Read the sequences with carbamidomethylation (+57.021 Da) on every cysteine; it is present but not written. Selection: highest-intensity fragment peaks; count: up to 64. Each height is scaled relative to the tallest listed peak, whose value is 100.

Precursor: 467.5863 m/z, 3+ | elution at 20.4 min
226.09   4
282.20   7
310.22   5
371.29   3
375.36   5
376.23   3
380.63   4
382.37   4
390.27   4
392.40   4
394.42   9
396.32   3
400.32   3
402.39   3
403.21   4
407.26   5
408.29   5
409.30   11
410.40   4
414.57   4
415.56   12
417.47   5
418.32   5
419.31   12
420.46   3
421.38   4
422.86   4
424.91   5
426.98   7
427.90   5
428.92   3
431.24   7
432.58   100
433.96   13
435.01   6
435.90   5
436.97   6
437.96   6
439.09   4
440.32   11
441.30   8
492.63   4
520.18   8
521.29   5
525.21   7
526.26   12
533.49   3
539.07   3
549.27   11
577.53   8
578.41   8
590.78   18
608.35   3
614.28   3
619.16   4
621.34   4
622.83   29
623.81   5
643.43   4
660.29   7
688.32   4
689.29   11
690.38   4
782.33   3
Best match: GVM(ox)INK(+8)DVTHPR(+10) (almost certain)
Modifications: oxidation on M3, a heavy SILAC label on K6 and a heavy SILAC label on R12
Elemental formula: C46[13C]12H99N13[15N]6O18S
Monoisotopic mass: 1399.7361 Da
Cleavages seen: 4 of 11
Protein match: T-complex protein 1 subunit gamma (CCT3, P49368)
Observed mass: 1399.737 Da
Explained peaks:
226.09   4 n/a
282.20   7 y2
310.22   5 n/a
371.29   3 n/a
375.36   5 n/a
376.23   3 n/a
380.63   4 n/a
382.37   4 n/a
390.27   4 n/a
392.40   4 n/a
394.42   9 n/a
396.32   3 n/a
400.32   3 n/a
402.39   3 n/a
403.21   4 n/a
407.26   5 n/a
408.29   5 n/a
409.30   11 n/a
410.40   4 n/a
414.57   4 n/a
415.56   12 y10^3+
417.47   5 n/a
418.32   5 n/a
419.31   12 y3
420.46   3 y3 M+1
421.38   4 n/a
422.86   4 n/a
424.91   5 n/a
426.98   7 n/a
427.90   5 n/a
428.92   3 n/a
431.24   7 n/a
432.58   100 b8-H2O^2+
433.96   13 n/a
435.01   6 n/a
435.90   5 n/a
436.97   6 n/a
437.96   6 n/a
439.09   4 n/a
440.32   11 n/a
441.30   8 n/a
492.63   4 n/a
520.18   8 n/a
521.29   5 n/a
525.21   7 n/a
526.26   12 n/a
533.49   3 n/a
539.07   3 n/a
549.27   11 y9^2+
577.53   8 n/a
578.41   8 n/a
590.78   18 n/a
608.35   3 n/a
614.28   3 n/a
619.16   4 n/a
621.34   4 n/a
622.83   29 y10^2+
623.81   5 n/a
643.43   4 n/a
660.29   7 n/a
688.32   4 n/a
689.29   11 n/a
690.38   4 n/a
782.33   3 n/a

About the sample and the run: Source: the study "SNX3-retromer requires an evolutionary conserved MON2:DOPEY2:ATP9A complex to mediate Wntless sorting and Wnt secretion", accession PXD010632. Sample organism: Homo sapiens. The proteins had been digested by trypsin. How were the spectra acquired? On LTQ Orbitrap Velos, using CID. Fragment masses are of low resolution, good to about 0.5 m/z.